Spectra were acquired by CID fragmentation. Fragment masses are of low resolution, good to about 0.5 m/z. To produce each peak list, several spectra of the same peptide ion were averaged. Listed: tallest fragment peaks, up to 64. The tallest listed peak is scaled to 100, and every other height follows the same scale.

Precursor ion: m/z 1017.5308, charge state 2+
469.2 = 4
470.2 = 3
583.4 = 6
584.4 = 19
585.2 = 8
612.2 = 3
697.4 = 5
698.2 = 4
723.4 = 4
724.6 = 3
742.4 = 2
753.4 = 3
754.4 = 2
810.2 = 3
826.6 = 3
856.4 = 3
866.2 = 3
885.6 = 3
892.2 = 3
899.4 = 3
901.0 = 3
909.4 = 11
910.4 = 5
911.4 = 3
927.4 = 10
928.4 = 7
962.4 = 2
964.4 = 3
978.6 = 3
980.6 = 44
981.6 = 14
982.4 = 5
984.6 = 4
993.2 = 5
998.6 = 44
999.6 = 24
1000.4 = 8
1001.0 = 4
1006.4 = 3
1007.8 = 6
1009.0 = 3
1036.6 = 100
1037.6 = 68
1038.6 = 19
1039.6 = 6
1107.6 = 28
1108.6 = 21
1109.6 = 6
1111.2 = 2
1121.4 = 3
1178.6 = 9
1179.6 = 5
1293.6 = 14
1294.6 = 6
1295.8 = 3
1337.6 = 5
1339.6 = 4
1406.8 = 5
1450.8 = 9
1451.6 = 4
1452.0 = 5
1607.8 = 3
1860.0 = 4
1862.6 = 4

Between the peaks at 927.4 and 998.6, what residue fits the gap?
The spacing of 71.2 matches alanine (A), whose residue mass is 71.0.

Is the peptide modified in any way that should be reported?
No, there is none to report.

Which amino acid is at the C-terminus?
Arginine, i.e. R.

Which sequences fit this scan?
TVVQAEIDAAPELIDFFR, probability 0.99

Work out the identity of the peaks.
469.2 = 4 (y3)
470.2 = 3 (unassigned)
583.4 = 6 (unassigned)
584.4 = 19 (y4)
585.2 = 8 (unassigned)
612.2 = 3 (unassigned)
697.4 = 5 (y5)
698.2 = 4 (unassigned)
723.4 = 4 (b7-H2O)
724.6 = 3 (unassigned)
742.4 = 2 (unassigned)
753.4 = 3 (unassigned)
754.4 = 2 (unassigned)
810.2 = 3 (unassigned)
826.6 = 3 (unassigned)
856.4 = 3 (b8)
866.2 = 3 (unassigned)
885.6 = 3 (unassigned)
892.2 = 3 (unassigned)
899.4 = 3 (unassigned)
901.0 = 3 (unassigned)
909.4 = 11 (b9-H2O)
910.4 = 5 (unassigned)
911.4 = 3 (unassigned)
927.4 = 10 (b9)
928.4 = 7 (b9 M+1)
962.4 = 2 (unassigned)
964.4 = 3 (unassigned)
978.6 = 3 (unassigned)
980.6 = 44 (b10-H2O)
981.6 = 14 (unassigned)
982.4 = 5 (unassigned)
984.6 = 4 (unassigned)
993.2 = 5 (unassigned)
998.6 = 44 (b10)
999.6 = 24 (b10 M+1)
1000.4 = 8 (unassigned)
1001.0 = 4 (unassigned)
1006.4 = 3 (unassigned)
1007.8 = 6 (unassigned)
1009.0 = 3 (unassigned)
1036.6 = 100 (y8)
1037.6 = 68 (y8 M+1)
1038.6 = 19 (unassigned)
1039.6 = 6 (unassigned)
1107.6 = 28 (y9)
1108.6 = 21 (y9 M+1)
1109.6 = 6 (unassigned)
1111.2 = 2 (unassigned)
1121.4 = 3 (unassigned)
1178.6 = 9 (y10)
1179.6 = 5 (y10 M+1)
1293.6 = 14 (y11)
1294.6 = 6 (y11 M+1)
1295.8 = 3 (unassigned)
1337.6 = 5 (b13)
1339.6 = 4 (unassigned)
1406.8 = 5 (y12)
1450.8 = 9 (b14)
1451.6 = 4 (unassigned)
1452.0 = 5 (unassigned)
1607.8 = 3 (unassigned)
1860.0 = 4 (b17)
1862.6 = 4 (unassigned)

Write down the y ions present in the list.
y3, y4, y5, y8, y9, y10, y11 and y12.